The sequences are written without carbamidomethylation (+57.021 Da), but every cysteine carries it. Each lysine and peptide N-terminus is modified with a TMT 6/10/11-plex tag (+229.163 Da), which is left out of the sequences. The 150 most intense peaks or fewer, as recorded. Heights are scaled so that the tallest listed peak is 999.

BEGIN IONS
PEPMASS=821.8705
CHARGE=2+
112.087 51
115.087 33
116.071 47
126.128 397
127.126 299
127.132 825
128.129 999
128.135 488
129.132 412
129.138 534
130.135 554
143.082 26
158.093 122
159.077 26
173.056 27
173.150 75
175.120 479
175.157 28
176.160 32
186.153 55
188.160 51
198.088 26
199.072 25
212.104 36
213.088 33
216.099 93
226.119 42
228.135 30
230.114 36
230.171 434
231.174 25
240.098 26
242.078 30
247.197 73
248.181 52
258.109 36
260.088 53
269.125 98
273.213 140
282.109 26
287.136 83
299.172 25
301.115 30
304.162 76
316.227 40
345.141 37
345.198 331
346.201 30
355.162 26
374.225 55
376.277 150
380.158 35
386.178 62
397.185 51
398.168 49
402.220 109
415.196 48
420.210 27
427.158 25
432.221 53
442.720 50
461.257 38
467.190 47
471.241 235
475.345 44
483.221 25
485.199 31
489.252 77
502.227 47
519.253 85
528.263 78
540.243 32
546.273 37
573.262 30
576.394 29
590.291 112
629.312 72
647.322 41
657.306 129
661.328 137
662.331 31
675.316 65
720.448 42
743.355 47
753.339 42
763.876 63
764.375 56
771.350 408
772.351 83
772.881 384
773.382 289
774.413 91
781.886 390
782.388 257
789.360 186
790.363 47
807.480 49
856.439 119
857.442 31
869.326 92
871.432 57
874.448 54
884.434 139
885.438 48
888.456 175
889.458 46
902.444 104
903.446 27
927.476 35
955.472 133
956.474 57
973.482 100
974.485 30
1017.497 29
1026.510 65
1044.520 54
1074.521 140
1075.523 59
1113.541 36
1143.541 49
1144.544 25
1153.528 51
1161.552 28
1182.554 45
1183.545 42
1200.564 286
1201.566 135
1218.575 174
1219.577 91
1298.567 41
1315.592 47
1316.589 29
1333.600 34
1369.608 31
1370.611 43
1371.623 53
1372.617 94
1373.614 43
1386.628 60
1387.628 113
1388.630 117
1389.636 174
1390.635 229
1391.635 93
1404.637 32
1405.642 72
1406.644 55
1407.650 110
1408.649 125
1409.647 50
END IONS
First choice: DGS[Phospho]GENLAASQER (secure, 99%)
PTMs: phosphorylation on S3 | Molecular formula: C59[13C]4H105N19[15N]O29P | Precursor mass error: +4.0 ppm
Fragment ions: imm. R-17 = 112.09 | internal-AA-28 = 115.09 | tag reporter = 126.13 | tag reporter = 127.13 | tag reporter = 127.13 | tag reporter = 128.13 | tag reporter = 128.14 | tag reporter = 129.13 | tag reporter = 129.14 | tag reporter = 130.14 | internal-AA = 143.08 | y1-17 = 158.09 | internal-AS = 159.08 | y1 = 175.12 | internal-SQ-18 = 198.09 | internal-AAS-18 = 212.10 | internal-SQ = 216.10 | internal-NL = 228.14 | internal-AAS = 230.11 | whole tag = 230.17 | whole tag+i = 231.17 | internal-QE-18 = 240.10 | internal-QE = 258.11 | y2-17 = 287.14 | internal-NLA = 299.17 | internal-GEN = 301.12 | y2 = 304.16 | internal-SQE = 345.14 | b1 = 345.20 | b1+i = 346.20 | a2 = 374.23 | b2 = 402.22 | y3-17 = 415.20 | y3 = 432.22 | b3-98 = 471.24 | y4-17 = 502.23 | y4 = 519.25 | b4-98 = 528.26 | y5-17 = 573.26 | y5 = 590.29 | b5-98 = 657.31 | y6 = 661.33 | y6+i = 662.33 | b6-98 = 771.35 | b6-98+i = 772.35 | precursor-98^2 = 772.88 | precursor-98^2+i = 773.38 | y7 = 774.41 | b6 = 869.33 | y8-17 = 871.43 | b7-98 = 884.43 | b7-98+i = 885.44 | y8 = 888.46 | y8+i = 889.46 | b8-98 = 955.47 | b8-98+i = 956.47 | y9 = 1017.50 | b9-98 = 1026.51 | y10 = 1074.52 | y10+i = 1075.52 | b10-98 = 1113.54 | y11-98 = 1143.54 | y11-98+i = 1144.54 | y12-98 = 1200.56 | y12-98+i = 1201.57

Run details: The sample was taken from Mus musculus. Conditions of this sample: strain: C57BL/6J; material: pancreatic islets.